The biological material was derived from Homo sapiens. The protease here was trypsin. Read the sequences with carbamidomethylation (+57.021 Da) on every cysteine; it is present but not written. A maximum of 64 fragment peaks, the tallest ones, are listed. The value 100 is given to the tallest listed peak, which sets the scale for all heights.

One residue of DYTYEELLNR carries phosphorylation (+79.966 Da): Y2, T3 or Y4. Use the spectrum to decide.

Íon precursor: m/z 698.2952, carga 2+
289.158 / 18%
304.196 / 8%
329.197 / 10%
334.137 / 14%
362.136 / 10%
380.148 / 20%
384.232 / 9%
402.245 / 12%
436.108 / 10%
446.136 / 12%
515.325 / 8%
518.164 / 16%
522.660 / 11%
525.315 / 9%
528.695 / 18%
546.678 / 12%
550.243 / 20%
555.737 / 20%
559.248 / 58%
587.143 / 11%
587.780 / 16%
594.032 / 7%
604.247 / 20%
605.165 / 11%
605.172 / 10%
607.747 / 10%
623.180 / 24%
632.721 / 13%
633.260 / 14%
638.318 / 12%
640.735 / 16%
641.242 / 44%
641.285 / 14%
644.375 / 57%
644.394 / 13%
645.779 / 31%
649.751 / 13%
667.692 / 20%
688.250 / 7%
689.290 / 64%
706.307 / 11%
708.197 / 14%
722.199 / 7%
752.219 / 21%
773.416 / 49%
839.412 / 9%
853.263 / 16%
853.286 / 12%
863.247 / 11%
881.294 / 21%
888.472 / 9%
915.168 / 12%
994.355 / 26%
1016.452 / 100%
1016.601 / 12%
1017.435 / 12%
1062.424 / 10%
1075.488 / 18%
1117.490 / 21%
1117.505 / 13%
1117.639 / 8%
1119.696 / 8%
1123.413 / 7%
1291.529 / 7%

Modified at Y4: DYTY(ph)EELLNR. Ion(s) b3 at 380.148 and y7 at 1016.452: match for Y4, no match for T3. What is seen for y8++ at 559.248, y7 at 1016.452 and y8 at 1117.490 fits Y4 and does not fit Y2.

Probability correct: 99%
Assignments: 289.158: y2 | 402.245: y3 | 515.325: y4 | 644.375: y5 | 773.416: y6 | 1016.452: y7 | 1117.490: y8 | 559.248: y8++ | 380.148: b3 | 623.180: b4 | 752.219: b5 | 994.355: b7 | 550.243: y8-H2O++ | 362.136: b3-H2O | 605.165: b4-H2O | 863.247: b6-H2O | 689.290: parent-H2O++